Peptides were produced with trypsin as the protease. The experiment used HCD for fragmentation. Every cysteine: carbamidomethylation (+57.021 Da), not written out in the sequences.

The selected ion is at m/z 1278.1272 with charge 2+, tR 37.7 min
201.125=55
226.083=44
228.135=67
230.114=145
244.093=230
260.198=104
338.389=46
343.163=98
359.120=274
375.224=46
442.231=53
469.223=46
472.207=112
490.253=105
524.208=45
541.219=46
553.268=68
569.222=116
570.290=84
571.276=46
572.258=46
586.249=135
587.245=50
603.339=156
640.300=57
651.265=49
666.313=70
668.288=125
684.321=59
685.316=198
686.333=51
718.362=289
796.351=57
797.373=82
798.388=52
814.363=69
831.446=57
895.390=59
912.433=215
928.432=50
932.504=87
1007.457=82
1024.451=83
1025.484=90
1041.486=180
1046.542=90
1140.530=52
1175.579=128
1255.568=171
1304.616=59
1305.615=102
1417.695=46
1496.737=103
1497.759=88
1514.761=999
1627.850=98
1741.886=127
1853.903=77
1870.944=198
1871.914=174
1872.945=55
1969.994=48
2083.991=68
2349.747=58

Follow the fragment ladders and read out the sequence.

The precursor sits at m/z 1278.1272 with charge 2+, so the neutral mass is 2554.240 Da.

Beginning at water plus a proton (19.018), read the y ions from the C-terminus:
y2 260.198: +241.180 = maybe K + L/I; order not shown
y3 375.224: +115.026 = D
y4 490.253: +115.029 = D
y5 603.339: +113.086 = L/I
y6 718.362: +115.023 = D
y7 831.446: +113.084 = L/I
y8 932.504: +101.058 = T
y9 1046.542: +114.038 = N
y10 1175.579: +129.037 = E
y11 1304.616: +129.037 = E
y12 1417.695: +113.079 = L/I
y13 1514.761: +97.066 = P
y14 1627.850: +113.089 = L/I
y15 1741.886: +114.036 = N
y16 1870.944: +129.058 = E
y17 1969.994: +99.050 = V
From the last y ion to the whole peptide (MH+): 585.25 = a gap (residues unknown)

The b-ion series, read from the N-terminus, with a start of 1.007 (one proton):
b2 244.093: +243.086 = maybe D + Q, or E + N, or G + W; order not shown
b3 359.120: +115.027 = D
b4 472.207: +113.087 = L/I
b5 586.249: +114.042 = N
b6 685.316: +99.067 = V
b7 814.363: +129.047 = E
b9 1041.486: +227.123 = maybe A + R, or L/I + N, or Q + V; order not shown

Combined: (243.086 Da)DLNVENLPLEENTLDLDD(241.180 Da). These steps give only the mass of each gap. I and L are not distinguished.

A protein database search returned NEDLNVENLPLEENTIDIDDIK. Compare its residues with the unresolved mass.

The gap of 243.086 is NE, calculated 243.086.
The gap of 241.180 is IK, calculated 241.179.
Its calculated mass is 2554.229 Da, and the precursor gives 2554.240.

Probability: 0.99
Ions assigned: b2-H2O at 226.083, int(LN) at 228.135, b2 at 244.093, y2 at 260.198, int(DLN) at 343.163, b3 at 359.120, y3 at 375.224, int(DLNV) at 442.231, b4 at 472.207, y4 at 490.253, b5-NH3 at 569.222, b5 at 586.249, y5 at 603.339, b6-NH3 at 668.288, int(PLEENT) at 684.321, b6 at 685.316, y6 at 718.362, b7-H2O at 796.351, b7 at 814.363, y7 at 831.446, y8 at 932.504, b9-NH3 at 1024.451, b9 at 1041.486, y9 at 1046.542, y10 at 1175.579, y11 at 1304.616, y12 at 1417.695, y13-H2O at 1496.737, y13-NH3 at 1497.759, y13 at 1514.761, y14 at 1627.850, y15 at 1741.886, y16-NH3 at 1853.903, y16 at 1870.944, y17 at 1969.994